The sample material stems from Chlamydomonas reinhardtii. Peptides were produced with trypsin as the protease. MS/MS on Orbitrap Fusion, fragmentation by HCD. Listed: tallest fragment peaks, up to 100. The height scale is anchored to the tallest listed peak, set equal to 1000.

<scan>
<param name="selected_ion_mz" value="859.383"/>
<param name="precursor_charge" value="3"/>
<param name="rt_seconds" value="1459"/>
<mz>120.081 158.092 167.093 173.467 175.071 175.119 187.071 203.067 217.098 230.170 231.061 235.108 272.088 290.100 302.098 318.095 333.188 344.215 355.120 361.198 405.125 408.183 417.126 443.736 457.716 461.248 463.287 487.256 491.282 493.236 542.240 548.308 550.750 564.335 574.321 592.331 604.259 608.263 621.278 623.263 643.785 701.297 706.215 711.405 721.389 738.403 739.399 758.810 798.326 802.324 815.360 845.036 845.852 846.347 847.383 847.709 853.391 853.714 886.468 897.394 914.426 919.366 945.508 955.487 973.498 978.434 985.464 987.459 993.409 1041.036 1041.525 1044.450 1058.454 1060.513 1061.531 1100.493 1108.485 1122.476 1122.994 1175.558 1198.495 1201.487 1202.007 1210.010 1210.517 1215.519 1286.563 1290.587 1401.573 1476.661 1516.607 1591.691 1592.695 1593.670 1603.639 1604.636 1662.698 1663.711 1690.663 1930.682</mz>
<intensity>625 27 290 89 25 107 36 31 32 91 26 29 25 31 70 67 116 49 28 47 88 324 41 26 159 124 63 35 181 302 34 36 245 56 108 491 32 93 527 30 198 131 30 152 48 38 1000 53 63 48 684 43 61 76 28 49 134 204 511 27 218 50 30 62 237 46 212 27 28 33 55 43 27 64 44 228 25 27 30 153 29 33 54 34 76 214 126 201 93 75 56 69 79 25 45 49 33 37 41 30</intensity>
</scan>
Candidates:
1. [TMT6plex]-GGFTFFSSDDADDAVH[Carbamidomethyl]C[Carbamidomethyl]QGTR [90%]
Modified residues: a TMT 6/10/11-plex tag on the N-terminus, carbamidomethylation on H16 and carbamidomethylation on C17
Theoretical neutral mass: 2575.1237 Da
Share of listed intensity explained: 85%
Source protein: Uncharacterized protein (CHLRE_07g321400v5, A0A2K3DJ22)
Residues: 117-137
Taxon: Chlamydomonas reinhardtii
Precursor neutral mass: 2575.127 Da
Order not shown by the fragments: G1-G2, G19-T20
Peak identities:
120.081: immonium F
158.092: y1-NH3
175.071: internal SS
175.119: y1
187.071: internal DA
203.067: internal SD
217.098: internal FS-H2O
230.170: whole tag
231.061: internal DD
235.108: internal FS
272.088: internal SSD-H2O
290.100: internal SSD
302.098: internal DDA
318.095: internal SDD
333.188: y3
344.215: b2
355.120: internal H[Carbamidomethyl]C[Carbamidomethyl]
405.125: internal SSDD
408.183: y6++
417.126: internal DDAD
457.716: y7++
461.248: y4
463.287: a3
491.282: b3
493.236: y8++
542.240: y9-NH3++
550.750: y9++
564.335: a4
574.321: b4-H2O
592.331: b4
608.263: y10++
621.278: y5
643.785: y11++
701.297: y12++
711.405: a5
721.389: b5-H2O
739.399: b5
758.810: y13++
798.326: y6-NH3
802.324: y14++
815.360: y6
853.714: p-NH3+++
886.468: b6
897.394: y7-NH3
914.426: y7
945.508: a7
955.487: b7-H2O
973.498: b7
978.434: b16++
985.464: y8
1058.454: b17++
1100.493: y9
1122.476: b18++
1175.558: b9
1198.495: y10-NH3
1215.519: y10
1286.563: y11
1290.587: b10
1401.573: y12
1476.661: b12
1516.607: y13
1591.691: b13
1592.695: b13 isotope
1603.639: y14
1604.636: y14 isotope
1690.663: y15